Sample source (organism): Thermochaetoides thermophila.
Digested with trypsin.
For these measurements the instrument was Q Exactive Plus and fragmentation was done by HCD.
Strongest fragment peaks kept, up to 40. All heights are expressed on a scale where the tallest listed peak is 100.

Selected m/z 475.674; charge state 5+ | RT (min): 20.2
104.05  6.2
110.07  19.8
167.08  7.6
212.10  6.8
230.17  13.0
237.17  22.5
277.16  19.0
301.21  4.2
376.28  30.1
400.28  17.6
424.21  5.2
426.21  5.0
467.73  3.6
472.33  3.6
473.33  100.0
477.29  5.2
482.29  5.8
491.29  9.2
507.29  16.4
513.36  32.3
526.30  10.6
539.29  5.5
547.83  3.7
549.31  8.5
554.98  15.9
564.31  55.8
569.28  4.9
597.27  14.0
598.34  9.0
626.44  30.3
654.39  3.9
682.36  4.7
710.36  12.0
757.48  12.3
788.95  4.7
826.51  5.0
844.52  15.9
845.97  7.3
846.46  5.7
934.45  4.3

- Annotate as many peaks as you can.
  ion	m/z
y(1) +K[+229.1629]	376.28
y(2) +P	473.33
y(2) 2+	237.17
b(1) +[+229.1629]-A	301.21
b(2) +V	400.28
b(3) +I	513.36
b(4) +L	626.44
b(5) +M	757.48
b(6) +S	844.52
b(7) 2+ +H	491.29
b(8) 2+ +L	547.83
b(10) 2+ +GR	654.39
b(12) 3+ +PN[+0.9840]	507.29
b(13) 2+ +G	788.95
b(13) 3+	526.30
b(14) 2+ +N	845.97
b(14) 3+	564.31
b(6)-H2O	826.51
b(7)-H2O 2+	482.29
NP internal	212.10
GRPN[+0.9840] internal	426.21
immonium M	104.05
immonium H	110.07
whole tag	230.17

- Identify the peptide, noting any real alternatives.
  1) [+229.1629]-AVILMSHLGRPN[+0.9840]GNPNPK[+229.1629] [90%]

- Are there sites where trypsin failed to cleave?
  No.